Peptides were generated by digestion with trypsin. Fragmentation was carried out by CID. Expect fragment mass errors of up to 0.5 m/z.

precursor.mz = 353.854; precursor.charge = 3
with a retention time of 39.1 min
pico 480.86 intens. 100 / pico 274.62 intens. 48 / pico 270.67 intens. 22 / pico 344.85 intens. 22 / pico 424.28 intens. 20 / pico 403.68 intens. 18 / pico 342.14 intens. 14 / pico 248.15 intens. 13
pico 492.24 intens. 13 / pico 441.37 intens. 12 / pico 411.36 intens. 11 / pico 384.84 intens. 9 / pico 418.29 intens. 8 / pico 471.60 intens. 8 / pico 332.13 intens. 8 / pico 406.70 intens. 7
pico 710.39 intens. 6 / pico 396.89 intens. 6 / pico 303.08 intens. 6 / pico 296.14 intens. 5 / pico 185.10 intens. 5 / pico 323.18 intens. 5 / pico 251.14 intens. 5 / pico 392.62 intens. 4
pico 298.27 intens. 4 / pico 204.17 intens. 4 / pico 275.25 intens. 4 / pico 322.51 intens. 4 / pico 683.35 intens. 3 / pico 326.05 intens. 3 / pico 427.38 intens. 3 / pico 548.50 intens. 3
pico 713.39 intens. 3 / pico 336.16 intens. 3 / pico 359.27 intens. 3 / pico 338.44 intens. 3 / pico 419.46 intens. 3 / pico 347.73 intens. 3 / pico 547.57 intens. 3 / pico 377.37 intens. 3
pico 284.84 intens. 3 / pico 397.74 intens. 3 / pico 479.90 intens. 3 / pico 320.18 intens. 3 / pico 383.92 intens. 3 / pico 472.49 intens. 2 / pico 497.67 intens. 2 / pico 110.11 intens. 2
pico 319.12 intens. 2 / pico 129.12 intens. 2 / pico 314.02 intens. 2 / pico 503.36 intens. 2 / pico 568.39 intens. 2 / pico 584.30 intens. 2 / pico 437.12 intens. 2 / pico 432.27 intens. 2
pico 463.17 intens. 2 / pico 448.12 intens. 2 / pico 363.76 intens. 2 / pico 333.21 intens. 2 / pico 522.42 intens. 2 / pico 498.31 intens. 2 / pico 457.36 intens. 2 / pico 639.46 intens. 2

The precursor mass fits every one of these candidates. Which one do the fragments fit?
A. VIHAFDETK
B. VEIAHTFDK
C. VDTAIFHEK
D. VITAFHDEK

VIHAFDETK, labeled A. b and y ion matches: 14 for A, 6 for B, 3 for C and 7 for D.

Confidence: 99%
Assigned peaks: 110.11 [imm. H] | 248.15 [y2] | 342.14 [b6(2+)] | 424.28 [y7(2+)] | 480.86 [y8(2+)] | 492.24 [y4] | 568.39 [b5] | 683.35 [b6] | 710.39 [y6]